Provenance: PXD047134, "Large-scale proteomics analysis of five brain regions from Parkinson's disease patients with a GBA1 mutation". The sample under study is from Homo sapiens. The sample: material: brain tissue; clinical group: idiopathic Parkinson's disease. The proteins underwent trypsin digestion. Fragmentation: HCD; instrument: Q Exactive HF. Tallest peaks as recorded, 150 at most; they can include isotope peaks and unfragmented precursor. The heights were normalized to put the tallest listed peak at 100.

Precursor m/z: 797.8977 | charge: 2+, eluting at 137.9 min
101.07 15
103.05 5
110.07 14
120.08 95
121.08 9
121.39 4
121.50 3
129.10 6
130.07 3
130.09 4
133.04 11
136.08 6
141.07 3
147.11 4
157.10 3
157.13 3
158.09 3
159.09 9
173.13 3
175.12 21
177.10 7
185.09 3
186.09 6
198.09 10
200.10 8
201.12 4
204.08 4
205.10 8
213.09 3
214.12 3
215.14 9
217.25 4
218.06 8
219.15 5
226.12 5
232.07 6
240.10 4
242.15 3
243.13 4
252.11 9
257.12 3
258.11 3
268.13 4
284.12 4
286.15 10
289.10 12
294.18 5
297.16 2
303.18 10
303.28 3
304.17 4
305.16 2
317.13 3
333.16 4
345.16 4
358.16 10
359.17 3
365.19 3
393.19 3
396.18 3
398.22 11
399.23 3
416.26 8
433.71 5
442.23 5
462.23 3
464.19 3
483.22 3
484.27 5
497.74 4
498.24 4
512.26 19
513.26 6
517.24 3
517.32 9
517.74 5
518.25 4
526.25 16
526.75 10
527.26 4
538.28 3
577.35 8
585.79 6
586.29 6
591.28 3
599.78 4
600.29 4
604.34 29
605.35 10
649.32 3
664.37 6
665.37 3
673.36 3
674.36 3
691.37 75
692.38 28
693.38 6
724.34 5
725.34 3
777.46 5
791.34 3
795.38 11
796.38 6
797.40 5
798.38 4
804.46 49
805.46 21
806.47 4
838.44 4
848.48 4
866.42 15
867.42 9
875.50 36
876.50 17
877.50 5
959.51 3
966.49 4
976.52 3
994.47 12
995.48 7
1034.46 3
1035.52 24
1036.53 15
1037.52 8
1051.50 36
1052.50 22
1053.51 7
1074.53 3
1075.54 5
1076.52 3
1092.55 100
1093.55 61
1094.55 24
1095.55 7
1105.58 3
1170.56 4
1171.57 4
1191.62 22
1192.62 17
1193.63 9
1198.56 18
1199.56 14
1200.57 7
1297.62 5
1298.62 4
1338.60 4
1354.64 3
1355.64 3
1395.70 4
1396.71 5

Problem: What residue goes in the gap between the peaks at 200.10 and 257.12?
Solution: The two peaks differ by 57.02; this matches glycine (G), residue mass 57.02.

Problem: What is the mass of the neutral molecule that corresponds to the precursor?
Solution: A neutral mass of 1593.781 Da follows from (m/z − 1.00728) × 2.

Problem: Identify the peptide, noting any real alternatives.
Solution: AQGFVGC(cam)ALSSTIQR 90%

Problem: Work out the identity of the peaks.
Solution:
m/z 175.12: y1
m/z 303.18: y2
m/z 416.26: y3
m/z 604.34: y5
m/z 691.37: y6
m/z 804.46: y7
m/z 875.50: y8
m/z 1035.52: y9
m/z 1092.55: y10
m/z 1191.62: y11
m/z 1395.70: y13
m/z 200.10: b2
m/z 257.12: b3
m/z 158.09: y1-NH3
m/z 286.15: y2-NH3
m/z 673.36: y6-H2O
m/z 1074.53: y10-H2O
m/z 240.10: b3-NH3
m/z 129.10: int(VG-CO)
m/z 157.10: int(VG)
m/z 173.13: int(LS-CO)
m/z 177.10: int(GF-CO)
m/z 186.09: int(QG)
m/z 201.12: int(LS)
m/z 204.08: int(C(cam)A-CO)
m/z 205.10: int(GF)
m/z 215.14: int(TI)
m/z 218.06: int(GC(cam))
m/z 232.07: int(C(cam)A)
m/z 242.15: int(IQ)
m/z 289.10: int(GC(cam)A)
m/z 304.17: int(GFV)
m/z 317.13: int(VGC(cam))
m/z 333.16: int(QGF)
m/z 345.16: int(C(cam)AL)
m/z 101.07: imm(Q)
m/z 120.08: imm(F)
m/z 133.04: imm(C(cam))
m/z 121.08: imm(F) isotope
m/z 605.35: y5 isotope
m/z 692.38: y6 isotope
m/z 693.38: y6 2nd isotope
m/z 805.46: y7 isotope
m/z 806.47: y7 2nd isotope
m/z 876.50: y8 isotope
m/z 877.50: y8 2nd isotope
m/z 1036.53: y9 isotope
m/z 1093.55: y10 isotope
m/z 1094.55: y10 2nd isotope
m/z 1095.55: y10 3rd isotope
m/z 1192.62: y11 isotope
m/z 1193.63: y11 2nd isotope
m/z 1396.71: y13 isotope

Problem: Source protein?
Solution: Methanethiol oxidase (SELENBP1, Q13228), residues 262 to 276.

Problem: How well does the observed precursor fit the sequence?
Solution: Error in ppm: -7.8 (calculated m/z 797.9039).

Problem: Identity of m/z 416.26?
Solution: The annotation at m/z 416.26 is y3, which stands for the last 3 residues (IQR), charge 1+.

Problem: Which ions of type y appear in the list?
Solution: y1, y2, y3, y5, y6, y7, y8, y9, y10, y11 and y13.